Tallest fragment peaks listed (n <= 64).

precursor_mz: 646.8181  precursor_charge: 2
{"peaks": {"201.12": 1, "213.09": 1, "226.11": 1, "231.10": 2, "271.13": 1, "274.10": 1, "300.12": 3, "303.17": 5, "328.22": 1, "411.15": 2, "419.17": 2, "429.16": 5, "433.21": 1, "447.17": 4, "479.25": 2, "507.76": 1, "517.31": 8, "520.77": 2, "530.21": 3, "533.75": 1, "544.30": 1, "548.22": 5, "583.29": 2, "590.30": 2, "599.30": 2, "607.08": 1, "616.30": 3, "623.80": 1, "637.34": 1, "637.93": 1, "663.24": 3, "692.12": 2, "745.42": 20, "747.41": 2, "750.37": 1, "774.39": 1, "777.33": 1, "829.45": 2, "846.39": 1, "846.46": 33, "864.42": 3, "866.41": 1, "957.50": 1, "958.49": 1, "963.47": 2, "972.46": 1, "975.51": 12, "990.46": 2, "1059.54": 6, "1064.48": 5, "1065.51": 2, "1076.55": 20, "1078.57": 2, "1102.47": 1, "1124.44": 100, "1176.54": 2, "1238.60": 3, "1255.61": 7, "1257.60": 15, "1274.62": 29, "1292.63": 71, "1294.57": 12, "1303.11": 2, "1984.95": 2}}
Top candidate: DTTETDLK[hydroxyisobutyryl]QR [high]
Intensity explained: 48%
Organism: Mus musculus
Ions assigned:
1292.63,p
846.46,y6
1076.55,y8
745.42,y5
975.51,y7
517.31,y3
1059.54,y8-NH3
429.16,b4-H2O
548.22,b5
303.17,y2
447.17,b4
300.12,b3-H2O
663.24,b6
530.21,b5-H2O
479.25,y7-H2O++
829.45,y6-NH3
990.46,b8
958.49,y7-NH3
544.30,internal-TDLK[hydroxyisobutyryl]
972.46,b8-H2O
957.50,y7-H2O

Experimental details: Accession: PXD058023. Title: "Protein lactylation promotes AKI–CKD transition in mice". Derived from Mus musculus. Sample details: material: kidney. Cleavage enzyme: trypsin. The experiment used timsTOF Pro as its mass spectrometer. The peak lists were processed by MaxQuant, which moves fragments of known charge to their 1+ m/z.